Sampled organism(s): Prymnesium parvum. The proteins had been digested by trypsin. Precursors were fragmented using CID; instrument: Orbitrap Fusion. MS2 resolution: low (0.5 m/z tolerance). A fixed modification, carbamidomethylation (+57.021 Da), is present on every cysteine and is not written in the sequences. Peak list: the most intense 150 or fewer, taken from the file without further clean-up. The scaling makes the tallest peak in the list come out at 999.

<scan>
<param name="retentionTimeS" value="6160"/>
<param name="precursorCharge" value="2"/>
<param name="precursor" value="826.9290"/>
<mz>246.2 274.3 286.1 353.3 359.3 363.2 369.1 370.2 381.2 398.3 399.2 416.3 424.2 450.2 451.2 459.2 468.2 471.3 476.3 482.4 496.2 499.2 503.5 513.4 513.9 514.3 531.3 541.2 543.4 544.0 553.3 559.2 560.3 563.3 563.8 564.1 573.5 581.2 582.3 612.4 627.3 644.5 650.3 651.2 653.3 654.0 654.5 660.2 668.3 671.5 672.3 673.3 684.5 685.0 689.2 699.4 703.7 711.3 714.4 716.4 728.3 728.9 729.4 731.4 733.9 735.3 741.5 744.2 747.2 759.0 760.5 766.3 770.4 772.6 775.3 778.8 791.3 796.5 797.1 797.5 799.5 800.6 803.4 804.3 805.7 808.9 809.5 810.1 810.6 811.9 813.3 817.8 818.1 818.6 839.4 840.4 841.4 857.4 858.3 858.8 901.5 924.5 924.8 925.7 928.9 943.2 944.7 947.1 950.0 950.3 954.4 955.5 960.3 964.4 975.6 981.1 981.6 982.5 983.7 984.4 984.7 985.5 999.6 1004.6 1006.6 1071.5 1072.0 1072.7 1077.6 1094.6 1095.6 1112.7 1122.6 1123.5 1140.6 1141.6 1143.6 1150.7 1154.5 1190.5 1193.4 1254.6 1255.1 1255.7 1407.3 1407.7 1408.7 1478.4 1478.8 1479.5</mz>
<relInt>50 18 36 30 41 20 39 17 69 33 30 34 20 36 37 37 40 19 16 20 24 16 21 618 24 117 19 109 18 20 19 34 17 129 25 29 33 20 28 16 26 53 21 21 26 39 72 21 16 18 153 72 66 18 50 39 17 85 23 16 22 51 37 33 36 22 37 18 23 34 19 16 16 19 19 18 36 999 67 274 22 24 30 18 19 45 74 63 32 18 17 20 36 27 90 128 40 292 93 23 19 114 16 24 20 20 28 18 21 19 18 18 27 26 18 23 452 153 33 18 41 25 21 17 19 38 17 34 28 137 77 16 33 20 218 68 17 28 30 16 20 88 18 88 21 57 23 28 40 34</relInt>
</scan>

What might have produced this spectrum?
EGVLCIGQPWPGIAR
P(correct): 99%

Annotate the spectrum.
796.5 (y7); 513.4 (y5); 981.6 (y9); 857.4 (b8); 1140.6 (b10); 672.3 (b6); 982.5 (y9 isotope); 1094.6 (y10); 840.4 (b8-NH3); 924.5 (y8); 541.2 (b5-H2O); 858.3 (b8 isotope); 839.4 (b8-H2O); 1254.6 (y11); 711.3 (b7-H2O); 1095.6 (y10 isotope); 673.3 (b6 isotope); 381.2 (b4-H2O); 1141.6 (b10 isotope); 1407.7 (b13); 246.2 (y2); 359.3 (y3); 1478.8 (b14); 841.4 (b8-NH3 isotope); 699.4 (y6); 729.4 (b7); 286.1 (b3); 416.3 (y4); 559.2 (b5); 398.3 (y4-H2O); 1122.6 (b10-H2O); 1077.6 (y10-NH3); 1408.7 (b13 isotope)

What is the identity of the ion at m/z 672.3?
Ion: b6. m/z: 672.3. Corresponds to the first 6 residues (EGVLCI), charge 1+.

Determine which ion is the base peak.
m/z: 796.5 | Ion: y7 | Description: the last 7 residues (PWPGIAR), charge 1+

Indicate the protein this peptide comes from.
Acetyl-coenzyme A synthetase (AB1Y20_011874, A0AB34IKA5), residues 461 to 475.

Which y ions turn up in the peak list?
y2, y3, y4, y5, y6, y7, y8, y9, y10 and y11.